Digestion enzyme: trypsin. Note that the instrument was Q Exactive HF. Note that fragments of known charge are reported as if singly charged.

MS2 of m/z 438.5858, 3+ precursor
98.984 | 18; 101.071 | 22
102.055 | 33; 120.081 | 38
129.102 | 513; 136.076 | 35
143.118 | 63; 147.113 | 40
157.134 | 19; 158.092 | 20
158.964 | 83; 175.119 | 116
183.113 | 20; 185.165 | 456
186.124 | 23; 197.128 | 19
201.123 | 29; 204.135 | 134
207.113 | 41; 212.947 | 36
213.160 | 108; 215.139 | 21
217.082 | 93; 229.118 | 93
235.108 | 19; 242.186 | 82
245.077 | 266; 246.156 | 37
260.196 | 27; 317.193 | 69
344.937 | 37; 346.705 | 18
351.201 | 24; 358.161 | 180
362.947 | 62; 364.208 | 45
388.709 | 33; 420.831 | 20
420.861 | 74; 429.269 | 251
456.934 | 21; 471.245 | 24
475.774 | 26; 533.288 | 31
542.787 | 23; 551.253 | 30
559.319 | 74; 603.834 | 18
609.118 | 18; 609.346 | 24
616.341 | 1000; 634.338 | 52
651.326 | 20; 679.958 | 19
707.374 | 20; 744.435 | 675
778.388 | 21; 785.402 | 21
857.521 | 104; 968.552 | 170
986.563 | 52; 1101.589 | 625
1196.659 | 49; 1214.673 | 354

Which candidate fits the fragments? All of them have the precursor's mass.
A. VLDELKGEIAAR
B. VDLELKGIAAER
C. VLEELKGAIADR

The answer is VLDELKGEIAAR, option A.

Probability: 99%
Identified fragments: 102.055 immonium E; 158.092 y1-NH3; 175.119 y1; 185.165 a2; 186.124 KG internal; 201.123 LD-CO internal; 213.160 b2; 217.082 DE-CO internal; 229.118 LD internal; 242.186 LK internal; 245.077 DE internal; 246.156 y2; 317.193 y3; 358.161 LDE internal; 364.208 y7-NH3^2; 471.245 LDEL internal; 542.787 y10-NH3^2; 559.319 y5; 616.341 y6; 744.435 y7; 857.521 y8; 968.552 y9-H2O; 986.563 y9; 1101.589 y10; 1196.659 y11-H2O; 1214.673 y11